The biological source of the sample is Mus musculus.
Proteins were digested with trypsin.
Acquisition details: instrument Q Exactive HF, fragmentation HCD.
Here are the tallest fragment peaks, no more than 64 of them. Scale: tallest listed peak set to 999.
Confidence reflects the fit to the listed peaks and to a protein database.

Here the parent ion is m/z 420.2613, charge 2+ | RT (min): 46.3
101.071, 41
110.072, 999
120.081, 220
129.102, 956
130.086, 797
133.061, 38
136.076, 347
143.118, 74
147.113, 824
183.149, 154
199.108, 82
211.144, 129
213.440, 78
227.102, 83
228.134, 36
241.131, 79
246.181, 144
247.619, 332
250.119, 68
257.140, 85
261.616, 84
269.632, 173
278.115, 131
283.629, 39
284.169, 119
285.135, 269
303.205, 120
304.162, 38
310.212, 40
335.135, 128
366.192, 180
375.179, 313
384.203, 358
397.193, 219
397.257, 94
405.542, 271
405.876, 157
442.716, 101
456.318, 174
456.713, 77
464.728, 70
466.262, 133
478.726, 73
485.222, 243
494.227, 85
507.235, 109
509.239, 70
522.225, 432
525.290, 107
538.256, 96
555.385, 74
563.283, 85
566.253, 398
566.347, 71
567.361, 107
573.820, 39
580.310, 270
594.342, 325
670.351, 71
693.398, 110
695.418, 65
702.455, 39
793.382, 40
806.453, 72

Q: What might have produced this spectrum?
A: HFVPLVK 0.99

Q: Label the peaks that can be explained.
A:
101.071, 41 ?
110.072, 999 imm. H
120.081, 220 imm. F
129.102, 956 y1-H2O
130.086, 797 y1-NH3
133.061, 38 ?
136.076, 347 ?
143.118, 74 ?
147.113, 824 y1
183.149, 154 ?
199.108, 82 ?
211.144, 129 ?
213.440, 78 ?
227.102, 83 ?
228.134, 36 ?
241.131, 79 b4^2
246.181, 144 y2
247.619, 332 ?
250.119, 68 ?
257.140, 85 a2
261.616, 84 ?
269.632, 173 ?
278.115, 131 ?
283.629, 39 ?
284.169, 119 ?
285.135, 269 b2
303.205, 120 ?
304.162, 38 ?
310.212, 40 internal VPL
335.135, 128 ?
366.192, 180 b3-H2O
375.179, 313 ?
384.203, 358 b3
397.193, 219 ?
397.257, 94 ?
405.542, 271 ?
405.876, 157 ?
442.716, 101 ?
456.318, 174 y4
456.713, 77 ?
464.728, 70 ?
466.262, 133 ?
478.726, 73 ?
485.222, 243 ?
494.227, 85 ?
507.235, 109 ?
509.239, 70 ?
522.225, 432 ?
525.290, 107 ?
538.256, 96 ?
555.385, 74 y5
563.283, 85 ?
566.253, 398 ?
566.347, 71 a5
567.361, 107 ?
573.820, 39 ?
580.310, 270 ?
594.342, 325 b5
670.351, 71 ?
693.398, 110 ?
695.418, 65 ?
702.455, 39 y6
793.382, 40 ?
806.453, 72 ?

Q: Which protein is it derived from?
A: Serine/threonine-protein phosphatase 2A 65 kDa regulatory subunit A alpha isoform (Ppp2r1a, Q76MZ3), residues 127 to 133 (other genes whose proteins hold it: 1).

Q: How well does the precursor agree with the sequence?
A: Against the calculated m/z of 420.2605, the error is +1.8 ppm.